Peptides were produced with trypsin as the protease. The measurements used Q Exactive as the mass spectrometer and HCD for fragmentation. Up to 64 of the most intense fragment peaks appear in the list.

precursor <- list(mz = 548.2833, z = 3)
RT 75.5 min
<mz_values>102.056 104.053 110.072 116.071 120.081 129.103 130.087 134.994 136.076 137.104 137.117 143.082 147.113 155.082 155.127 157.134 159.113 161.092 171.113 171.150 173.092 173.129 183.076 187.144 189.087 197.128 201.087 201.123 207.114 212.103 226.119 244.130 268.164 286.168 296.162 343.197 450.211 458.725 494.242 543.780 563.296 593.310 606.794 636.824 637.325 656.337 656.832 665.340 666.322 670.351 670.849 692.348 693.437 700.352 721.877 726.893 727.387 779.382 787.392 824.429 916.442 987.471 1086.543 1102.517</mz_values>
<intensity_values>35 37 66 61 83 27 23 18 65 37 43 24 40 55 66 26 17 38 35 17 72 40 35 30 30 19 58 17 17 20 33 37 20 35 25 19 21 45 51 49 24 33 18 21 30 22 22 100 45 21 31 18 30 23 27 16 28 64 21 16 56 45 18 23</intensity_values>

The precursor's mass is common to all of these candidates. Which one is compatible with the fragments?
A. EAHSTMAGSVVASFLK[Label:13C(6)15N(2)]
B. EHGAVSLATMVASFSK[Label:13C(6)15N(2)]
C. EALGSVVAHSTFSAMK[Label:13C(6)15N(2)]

Choose C, EALGSVVAHSTFSAMK[Label:13C(6)15N(2)]. Count the b and y ions that match: 3 for A, 2 for B and 17 for C.

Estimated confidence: 99%
Peaks accounted for: 665.340 y13++ | 120.081 imm(F) | 173.092 a2 | 155.127 y1 | 110.072 imm(H) | 779.382 y7 | 201.087 b2 | 916.442 y8 | 494.242 y9++ | 543.780 y10++ | 458.725 y8++ | 987.471 y9 | 137.117 y1-H2O | 161.092 int ST-CO | 104.053 imm(M) | 244.130 int GSV | 102.056 a1 | 171.113 int LG | 286.168 y2 | 183.076 b2-H2O | 226.119 int GSV-H2O | 593.310 y11++ | 637.325 y12++ M+1 | 189.087 int ST | 727.387 b8 | 721.877 y14++ | 296.162 y5++ | 656.832 y13-NH3++ | 656.337 y13-H2O++ | 636.824 y12++ | 450.211 y8-NH3++ | 343.197 int GSVV | 1086.543 y10 | 692.348 y6